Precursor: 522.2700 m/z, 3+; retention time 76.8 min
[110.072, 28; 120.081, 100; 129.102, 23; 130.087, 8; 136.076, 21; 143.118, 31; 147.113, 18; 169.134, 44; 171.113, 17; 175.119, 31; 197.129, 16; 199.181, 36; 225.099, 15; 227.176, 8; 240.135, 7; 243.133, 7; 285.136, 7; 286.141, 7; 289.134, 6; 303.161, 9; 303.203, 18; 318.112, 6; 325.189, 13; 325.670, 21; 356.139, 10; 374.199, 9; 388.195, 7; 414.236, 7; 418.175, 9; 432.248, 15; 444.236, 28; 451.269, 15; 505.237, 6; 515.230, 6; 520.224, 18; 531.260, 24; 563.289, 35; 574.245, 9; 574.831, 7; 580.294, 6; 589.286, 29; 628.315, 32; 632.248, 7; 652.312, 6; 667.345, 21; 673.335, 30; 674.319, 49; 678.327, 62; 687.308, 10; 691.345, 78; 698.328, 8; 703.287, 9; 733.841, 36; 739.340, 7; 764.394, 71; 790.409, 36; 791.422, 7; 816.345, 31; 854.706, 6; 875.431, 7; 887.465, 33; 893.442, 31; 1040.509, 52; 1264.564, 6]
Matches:
1. C(+57.02)KELFPVQMEGVK (confidence 0.99)
Modifications: carbamidomethylation on C1; Matched intensity: 49%; From protein: Mitochondrial import receptor subunit TOM40 homolog (Tomm40, Q9QYA2); Position in protein: 90-102; Organism: Mus musculus; Precursor neutral mass: 1563.788 Da; Residues whose order the peaks leave open: C1-K2, G11-V12
Interpreted peaks:
[110.072, 28 ?; 120.081, 100 imm(F); 129.102, 23 y1-H2O; 130.087, 8 y1-NH3; 136.076, 21 ?; 143.118, 31 ?; 147.113, 18 y1; 169.134, 44 internal-PV-CO; 171.113, 17 ?; 175.119, 31 ?; 197.129, 16 internal-PV; 199.181, 36 ?; 225.099, 15 ?; 227.176, 8 ?; 240.135, 7 ?; 243.133, 7 internal-EL; 285.136, 7 ?; 286.141, 7 internal-EGV; 289.134, 6 b2; 303.161, 9 ?; 303.203, 18 y3; 318.112, 6 internal-MEG; 325.189, 13 internal-PVQ; 325.670, 21 ?; 356.139, 10 ?; 374.199, 9 ?; 388.195, 7 b6 2+; 414.236, 7 y4-H2O; 418.175, 9 b3; 432.248, 15 y4; 444.236, 28 y8 2+; 451.269, 15 ?; 505.237, 6 ?; 515.230, 6 ?; 520.224, 18 ?; 531.260, 24 b4; 563.289, 35 y5; 574.245, 9 ?; 574.831, 7 ?; 580.294, 6 ?; 589.286, 29 ?; 628.315, 32 ?; 632.248, 7 ?; 652.312, 6 ?; 667.345, 21 ?; 673.335, 30 y6-H2O; 674.319, 49 y6-NH3; 678.327, 62 b5; 687.308, 10 ?; 691.345, 78 y6; 698.328, 8 ?; 703.287, 9 ?; 733.841, 36 ?; 739.340, 7 ?; 764.394, 71 ?; 790.409, 36 y7; 791.422, 7 ?; 816.345, 31 ?; 854.706, 6 ?; 875.431, 7 ?; 887.465, 33 y8; 893.442, 31 ?; 1040.509, 52 ?; 1264.564, 6 ?]

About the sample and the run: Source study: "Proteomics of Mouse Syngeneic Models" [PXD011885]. Sampled organism(s): Mus musculus. Peptides were generated by digestion with trypsin. Instrument and fragmentation method: Q Exactive, HCD.